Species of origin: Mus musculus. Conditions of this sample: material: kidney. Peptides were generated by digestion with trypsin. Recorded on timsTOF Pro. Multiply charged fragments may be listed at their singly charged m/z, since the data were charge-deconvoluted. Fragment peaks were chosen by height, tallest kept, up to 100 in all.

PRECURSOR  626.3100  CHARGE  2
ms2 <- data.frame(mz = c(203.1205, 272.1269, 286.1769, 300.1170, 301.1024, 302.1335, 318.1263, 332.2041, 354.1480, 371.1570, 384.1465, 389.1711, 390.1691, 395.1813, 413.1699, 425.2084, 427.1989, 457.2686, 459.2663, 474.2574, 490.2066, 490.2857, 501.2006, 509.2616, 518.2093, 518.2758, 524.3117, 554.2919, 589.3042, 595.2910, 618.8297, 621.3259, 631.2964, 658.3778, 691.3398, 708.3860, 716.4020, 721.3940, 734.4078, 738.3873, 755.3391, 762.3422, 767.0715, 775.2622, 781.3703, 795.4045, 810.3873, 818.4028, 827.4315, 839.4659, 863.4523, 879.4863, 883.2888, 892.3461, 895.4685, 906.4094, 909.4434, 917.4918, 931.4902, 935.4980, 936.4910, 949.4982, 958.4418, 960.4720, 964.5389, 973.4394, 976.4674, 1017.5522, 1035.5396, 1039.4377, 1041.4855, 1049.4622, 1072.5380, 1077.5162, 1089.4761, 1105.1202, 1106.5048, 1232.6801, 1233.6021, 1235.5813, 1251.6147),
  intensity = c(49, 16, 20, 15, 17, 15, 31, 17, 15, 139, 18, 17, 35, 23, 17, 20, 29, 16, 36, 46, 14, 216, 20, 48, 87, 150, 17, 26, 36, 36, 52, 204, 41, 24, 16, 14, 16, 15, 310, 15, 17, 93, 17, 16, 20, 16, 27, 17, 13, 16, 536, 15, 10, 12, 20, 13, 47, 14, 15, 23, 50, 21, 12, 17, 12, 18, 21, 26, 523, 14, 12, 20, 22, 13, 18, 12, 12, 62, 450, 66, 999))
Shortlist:
* SETAELMK(hib)EK [leaning]
* SETAELMKEK(hib) [doubtful]
The fragments leave the site open.
Protein's organism: Mus musculus
Annotated peaks (top candidate):
- y3, 490.2857
- y4, 621.3259
- y5, 734.4078
- y6, 863.4523
- y8, 1035.5396
- y8(2+), 518.2758
- b3, 318.1263
- b4, 389.1711
- b5, 518.2093
- b6, 631.2964
- b7, 762.3422
- b8, 976.4674
- y5-H2O, 716.4020
- y8-H2O(2+), 509.2616
- b3-H2O, 300.1170
- b4-H2O, 371.1570
- b8-H2O, 958.4418
- precursor, 1251.6147
- internal ETA, 302.1335
- internal LMK(hib), 459.2663